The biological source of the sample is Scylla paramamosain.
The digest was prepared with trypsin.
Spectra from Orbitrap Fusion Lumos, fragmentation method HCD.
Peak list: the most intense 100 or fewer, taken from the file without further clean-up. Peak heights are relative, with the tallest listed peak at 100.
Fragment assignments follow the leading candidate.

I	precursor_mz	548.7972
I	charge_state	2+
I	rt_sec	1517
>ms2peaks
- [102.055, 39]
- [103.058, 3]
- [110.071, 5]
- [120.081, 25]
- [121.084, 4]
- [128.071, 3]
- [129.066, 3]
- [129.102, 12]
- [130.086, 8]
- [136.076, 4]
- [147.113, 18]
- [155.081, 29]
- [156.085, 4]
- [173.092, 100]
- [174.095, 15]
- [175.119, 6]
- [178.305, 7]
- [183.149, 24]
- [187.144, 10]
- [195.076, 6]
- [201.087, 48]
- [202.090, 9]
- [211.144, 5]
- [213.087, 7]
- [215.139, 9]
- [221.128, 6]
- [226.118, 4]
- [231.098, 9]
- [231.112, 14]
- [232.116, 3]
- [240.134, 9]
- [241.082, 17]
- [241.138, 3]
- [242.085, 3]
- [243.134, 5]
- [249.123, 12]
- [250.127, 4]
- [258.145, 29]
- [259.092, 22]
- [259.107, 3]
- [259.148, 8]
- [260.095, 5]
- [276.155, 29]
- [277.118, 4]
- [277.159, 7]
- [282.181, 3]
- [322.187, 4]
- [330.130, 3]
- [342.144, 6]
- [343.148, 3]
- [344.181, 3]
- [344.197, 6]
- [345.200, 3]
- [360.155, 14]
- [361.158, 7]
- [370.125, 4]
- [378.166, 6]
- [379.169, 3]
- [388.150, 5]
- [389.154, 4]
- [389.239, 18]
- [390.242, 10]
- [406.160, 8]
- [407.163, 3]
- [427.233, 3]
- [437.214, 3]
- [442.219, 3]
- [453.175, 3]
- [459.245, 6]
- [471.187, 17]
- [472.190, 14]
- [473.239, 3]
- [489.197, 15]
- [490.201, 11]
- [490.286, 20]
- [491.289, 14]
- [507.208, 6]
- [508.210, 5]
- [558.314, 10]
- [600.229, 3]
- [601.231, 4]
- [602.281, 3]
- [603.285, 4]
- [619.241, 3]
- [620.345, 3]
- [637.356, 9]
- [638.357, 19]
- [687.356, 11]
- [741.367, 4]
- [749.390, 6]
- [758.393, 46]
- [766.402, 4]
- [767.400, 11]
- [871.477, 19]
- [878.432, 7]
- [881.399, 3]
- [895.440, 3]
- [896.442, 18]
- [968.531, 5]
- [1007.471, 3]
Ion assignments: 758.393 [y6], 102.055 [immonium E], 120.081 [immonium F], 871.477 [y7], 687.356 [y5], 558.314 [y4], 175.119 [y1], 459.245 [y3], 968.531 [y8], 110.071 [immonium H], 121.084 [immonium F isotope], 226.118 [b3], 322.187 [y2], 741.367 [y6-NH3], 344.181 [y5++], 442.219 [y3-NH3], 129.066 [b2], 103.058 [immonium E isotope], 620.345 [b7-H2O], 427.233 [y7-H2O++]
Call: GAPIAEVHFR
Confidence: firm
Other possibilities: nothing close
Error: -2.4 ppm
Matched intensity: 20%
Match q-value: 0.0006
From protein: Large ribosomal subunit protein uL2 (O3P69_019233, A0AAW0SVU7)
Location: 55-64
Organism: Scylla paramamosain
Likely also present: AEEEFTIEK/2 at m/z 548.26, with 147.113 [y1], 201.087 [b2], 276.155 [y2], 330.130 [b3], 389.239 [y3], 490.286 [y4], 637.356 [y5], 766.402 [y6], 895.440 [y7]